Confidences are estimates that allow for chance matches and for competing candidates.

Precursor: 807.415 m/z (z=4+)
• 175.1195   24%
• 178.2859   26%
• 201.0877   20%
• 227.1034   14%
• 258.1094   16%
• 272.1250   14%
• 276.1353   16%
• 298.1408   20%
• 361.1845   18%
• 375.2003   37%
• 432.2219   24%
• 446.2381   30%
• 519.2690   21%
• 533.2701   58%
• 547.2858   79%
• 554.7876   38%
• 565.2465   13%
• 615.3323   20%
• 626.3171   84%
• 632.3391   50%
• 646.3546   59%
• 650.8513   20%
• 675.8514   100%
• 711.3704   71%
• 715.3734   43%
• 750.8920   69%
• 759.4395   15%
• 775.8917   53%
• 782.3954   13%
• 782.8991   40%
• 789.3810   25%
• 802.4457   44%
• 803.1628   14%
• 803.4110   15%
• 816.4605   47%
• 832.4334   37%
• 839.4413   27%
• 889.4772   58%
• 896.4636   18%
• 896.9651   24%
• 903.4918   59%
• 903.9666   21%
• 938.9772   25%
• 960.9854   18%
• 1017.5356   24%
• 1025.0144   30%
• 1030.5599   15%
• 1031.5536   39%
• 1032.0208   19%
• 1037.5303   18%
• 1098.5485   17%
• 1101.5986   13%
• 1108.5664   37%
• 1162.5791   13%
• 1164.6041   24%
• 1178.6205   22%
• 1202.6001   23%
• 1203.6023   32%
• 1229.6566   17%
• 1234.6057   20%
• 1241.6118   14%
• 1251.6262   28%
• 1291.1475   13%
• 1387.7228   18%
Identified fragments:
675.8514 b(12)^2
626.3171 b(11)^2
547.2858 y(5)
711.3704 b(13)^2
646.3546 y(6)
903.4918 y(9)
775.8917 b(14)^2
816.4605 y(8)
1031.5536 y(10)
554.7876 b(10)^2
375.2003 y(3)
832.4334 b(15)^2
1108.5664 b(10)
446.2381 y(4)
1025.0144 b(18)^2
1251.6262 b(11)
938.9772 y(17)^2
896.9651 b(16)^2 13C
175.1195 y(1)
1178.6205 y(11)
519.2690 b(9)^2
1234.6057 b(22)^2
201.0877 int EA
1037.5303 b(9)
896.4636 b(16)^2
960.9854 b(17)^2
1098.5485 b(19)^2
276.1353 int QF
258.1094 int QE
759.4395 y(7)
803.4110 parent-NH3^4 13C
803.1628 parent-NH3^4
272.1250 int AEA
782.3954 y(14)^2
1162.5791 b(20)^2
1291.1475 b(23)^2
ID: KHEIISEAEAE(+14.02)VAEIQEQFQSGLVTAGE(+14.02)R
Estimated confidence: fairly high, 90%
Molecular formula: C139H224N38O50
Monoisotopic mass: 3225.6154 Da
Matched intensity: 60%
Cleavages seen: 19 of 28
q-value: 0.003
Protein match: DNA-directed RNA polymerase subunit beta' (rpoC, P0A8T8)
Location: 650-678

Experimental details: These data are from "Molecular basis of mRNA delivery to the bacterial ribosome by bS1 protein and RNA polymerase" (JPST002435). organism=Escherichia coli. Experimental condition: fraction: peptide SEC fraction 6. The proteins were cleaved with trypsin. Peptides were fragmented with HCD and the spectra were recorded on Orbitrap Fusion Lumos.